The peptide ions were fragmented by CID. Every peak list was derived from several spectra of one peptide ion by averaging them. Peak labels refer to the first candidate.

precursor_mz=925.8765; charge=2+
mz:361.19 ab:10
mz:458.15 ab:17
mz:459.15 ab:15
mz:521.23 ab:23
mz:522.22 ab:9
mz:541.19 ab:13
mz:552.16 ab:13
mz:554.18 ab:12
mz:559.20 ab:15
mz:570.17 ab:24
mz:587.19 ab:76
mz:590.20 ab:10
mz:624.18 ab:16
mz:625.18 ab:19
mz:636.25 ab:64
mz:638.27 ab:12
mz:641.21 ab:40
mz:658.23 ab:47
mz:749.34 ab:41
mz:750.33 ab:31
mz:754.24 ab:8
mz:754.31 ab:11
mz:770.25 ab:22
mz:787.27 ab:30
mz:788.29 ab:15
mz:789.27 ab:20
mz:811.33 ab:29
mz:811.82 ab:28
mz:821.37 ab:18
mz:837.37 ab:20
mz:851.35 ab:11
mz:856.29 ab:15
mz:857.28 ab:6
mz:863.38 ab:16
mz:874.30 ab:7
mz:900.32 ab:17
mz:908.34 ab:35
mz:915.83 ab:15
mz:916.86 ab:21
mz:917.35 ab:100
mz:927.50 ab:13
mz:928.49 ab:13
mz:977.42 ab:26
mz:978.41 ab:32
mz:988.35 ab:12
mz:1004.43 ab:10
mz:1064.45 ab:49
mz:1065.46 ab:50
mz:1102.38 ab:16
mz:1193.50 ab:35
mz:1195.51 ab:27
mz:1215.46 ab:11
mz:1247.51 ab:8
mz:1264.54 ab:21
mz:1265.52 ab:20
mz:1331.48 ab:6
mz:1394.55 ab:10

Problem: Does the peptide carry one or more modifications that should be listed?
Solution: Yes, this peptide has carbamidomethylation on C13.

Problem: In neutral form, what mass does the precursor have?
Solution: 1849.738 Da, which is the difference m/z − 1.00728 multiplied by 2.

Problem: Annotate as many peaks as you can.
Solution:
m/z 521.23: y4
m/z 636.25: y5
m/z 749.34: y6
m/z 863.38: y7
m/z 977.42: y8
m/z 1064.45: y9
m/z 1193.50: y10
m/z 1264.54: y11
m/z 754.31: y13++
m/z 811.33: y14++
m/z 458.15: b4
m/z 587.19: b5
m/z 658.23: b6
m/z 787.27: b7
m/z 874.30: b8
m/z 988.35: b9
m/z 1102.38: b10
m/z 1215.46: b11
m/z 1247.51: y11-NH3
m/z 570.17: b5-NH3
m/z 641.21: b6-NH3
m/z 770.25: b7-NH3
m/z 856.29: b8-H2O
m/z 857.28: b8-NH3
m/z 559.20: a5
m/z 916.86: parent-H2O++
m/z 917.35: parent-NH3++
m/z 522.22: y4 isotope
m/z 750.33: y6 isotope
m/z 788.29: b7 isotope
m/z 1065.46: y9 isotope

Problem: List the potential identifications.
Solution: DNNNEAESNNLDC[Carbamidomethyl]VDK 0.99